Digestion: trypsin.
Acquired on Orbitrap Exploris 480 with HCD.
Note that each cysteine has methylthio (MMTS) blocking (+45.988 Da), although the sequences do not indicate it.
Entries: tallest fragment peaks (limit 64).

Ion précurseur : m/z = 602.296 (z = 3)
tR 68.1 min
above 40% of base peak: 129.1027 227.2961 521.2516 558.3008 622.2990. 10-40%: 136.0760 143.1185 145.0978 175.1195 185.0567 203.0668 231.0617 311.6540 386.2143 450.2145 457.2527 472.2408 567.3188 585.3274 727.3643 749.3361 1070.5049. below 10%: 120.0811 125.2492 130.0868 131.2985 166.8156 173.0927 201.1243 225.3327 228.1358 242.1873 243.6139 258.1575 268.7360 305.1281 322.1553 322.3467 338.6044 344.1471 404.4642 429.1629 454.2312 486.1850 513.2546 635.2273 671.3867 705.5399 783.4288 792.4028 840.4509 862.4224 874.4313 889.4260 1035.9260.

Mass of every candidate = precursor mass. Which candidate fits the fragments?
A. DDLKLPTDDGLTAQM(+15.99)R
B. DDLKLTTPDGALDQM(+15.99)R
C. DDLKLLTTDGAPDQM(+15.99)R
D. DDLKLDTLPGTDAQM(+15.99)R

A, that is, DDLKLPTDDGLTAQM(+15.99)R.

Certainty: high
Ions assigned: 622.2990 y5, 558.3008 y5-CH4SO, 521.2516 y4, 457.2527 y4-CH4SO, 585.3274 b5, 1070.5049 b10, 450.2145 y3, 231.0617 b2, 386.2143 y3-CH4SO, 203.0668 a2, 311.6540 y5 2+, 175.1195 y1, 567.3188 b5-H2O, 472.2408 b4, 145.0978 TA-CO internal, 429.1629 PTDD internal, 173.0927 TA internal, 783.4288 b7, 486.1850 PTDDG internal, 454.2312 b4-H2O, 792.4028 y7, 322.1553 y2, 344.1471 b3, 889.4260 y8-H2O, 671.3867 y6-CH4SO, 242.1873 LK internal, 258.1575 y2-CH4SO, 305.1281 y2-NH3